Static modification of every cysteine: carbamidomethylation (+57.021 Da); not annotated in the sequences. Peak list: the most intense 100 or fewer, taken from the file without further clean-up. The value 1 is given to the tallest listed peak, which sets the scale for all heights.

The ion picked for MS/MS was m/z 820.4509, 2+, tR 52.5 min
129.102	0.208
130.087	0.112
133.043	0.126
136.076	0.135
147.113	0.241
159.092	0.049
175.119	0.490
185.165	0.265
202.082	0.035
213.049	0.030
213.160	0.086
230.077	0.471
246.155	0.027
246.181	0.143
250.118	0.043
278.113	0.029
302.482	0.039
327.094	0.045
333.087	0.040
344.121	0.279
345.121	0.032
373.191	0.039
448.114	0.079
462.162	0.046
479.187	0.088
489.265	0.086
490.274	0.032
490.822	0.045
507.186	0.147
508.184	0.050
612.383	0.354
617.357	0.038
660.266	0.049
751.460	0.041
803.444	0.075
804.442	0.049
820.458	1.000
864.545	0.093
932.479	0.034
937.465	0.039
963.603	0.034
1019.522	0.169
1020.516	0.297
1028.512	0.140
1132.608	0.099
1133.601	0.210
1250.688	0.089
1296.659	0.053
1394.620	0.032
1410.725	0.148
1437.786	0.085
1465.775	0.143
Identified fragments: 175.119 -> y1 +R; 246.155 -> y2 +A; 612.383 -> y6; 490.822 -> y9^2 +VLR; 213.160 -> b2 +LV; 373.191 -> b3 +C; 660.266 -> b6 +GDD; 1028.512 -> b9 +VLR; 1465.775 -> b14; 751.460 -> y7-17; 864.545 -> y8-17; 963.603 -> y9-17; 1250.688 -> y12-17; 1410.725 -> y13-17; 185.165 -> a2; 1437.786 -> a14; 333.087 -> internal CGD; 448.114 -> internal CGDD; 133.043 -> immonium C(cam)
ID: LVCGDDVLRPGVLAR
Estimated confidence: 90%
Molecular formula: C70H122N22O21S; Monoisotopic mass: 1638.8876 Da; Precursor error: -0.2 ppm
Further peaks fit a co-eluting peptide: NDNYLSEWKNEVK [z=2] - 147.113 -> y1; 230.077 -> b2; 246.181 -> y2; 344.121 -> b3; 489.265 -> y4; 507.186 -> b4; 803.444 -> y6; 932.479 -> y7; 1019.522 -> y8

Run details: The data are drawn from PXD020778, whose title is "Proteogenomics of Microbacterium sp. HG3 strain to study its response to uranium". This sample is of Microbacterium sp. origin. Conditions of this sample: strain: HG3. Cleaved with trypsin. Spectrometer: Q Exactive HF.